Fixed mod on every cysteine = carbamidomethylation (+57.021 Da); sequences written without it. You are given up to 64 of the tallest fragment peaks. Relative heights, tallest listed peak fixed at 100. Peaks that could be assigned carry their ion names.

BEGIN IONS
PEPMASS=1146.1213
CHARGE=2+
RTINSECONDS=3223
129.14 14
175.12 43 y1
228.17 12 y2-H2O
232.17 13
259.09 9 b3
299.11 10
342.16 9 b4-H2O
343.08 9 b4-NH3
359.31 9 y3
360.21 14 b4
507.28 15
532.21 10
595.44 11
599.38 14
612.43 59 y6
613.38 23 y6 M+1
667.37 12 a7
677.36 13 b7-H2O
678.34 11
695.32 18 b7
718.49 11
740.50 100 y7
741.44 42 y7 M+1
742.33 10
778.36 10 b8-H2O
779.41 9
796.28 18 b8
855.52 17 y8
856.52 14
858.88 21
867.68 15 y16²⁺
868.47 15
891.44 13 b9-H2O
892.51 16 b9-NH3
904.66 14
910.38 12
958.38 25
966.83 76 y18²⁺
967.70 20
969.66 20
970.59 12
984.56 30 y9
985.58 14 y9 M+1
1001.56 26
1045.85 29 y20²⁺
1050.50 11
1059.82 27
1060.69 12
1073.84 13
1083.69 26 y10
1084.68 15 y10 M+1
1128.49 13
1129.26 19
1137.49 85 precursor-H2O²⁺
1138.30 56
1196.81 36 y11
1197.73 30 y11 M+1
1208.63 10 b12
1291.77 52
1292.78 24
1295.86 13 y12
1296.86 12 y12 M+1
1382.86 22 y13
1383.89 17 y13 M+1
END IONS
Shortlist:
  SNGTPTHTLSVLVEDKPGVLAR (near certain, 99%)
Precursor mass error: -0.0 ppm
Matched intensity: 62%
Bonds covered: 16 of 21
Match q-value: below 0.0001
Measured neutral mass: 2290.228 Da

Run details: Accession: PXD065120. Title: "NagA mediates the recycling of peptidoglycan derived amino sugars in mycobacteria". Species sampled: Mycolicibacterium smegmatis. Recorded for this sample: material: whole cells; medium: Middlebrook 7H9; time: mid-exponential phase (OD600 0.8); genotype: wild type. Proteins were subjected to digestion with trypsin. The instrument in this experiment was Orbitrap Fusion. Fragment tolerance: 0.5 m/z.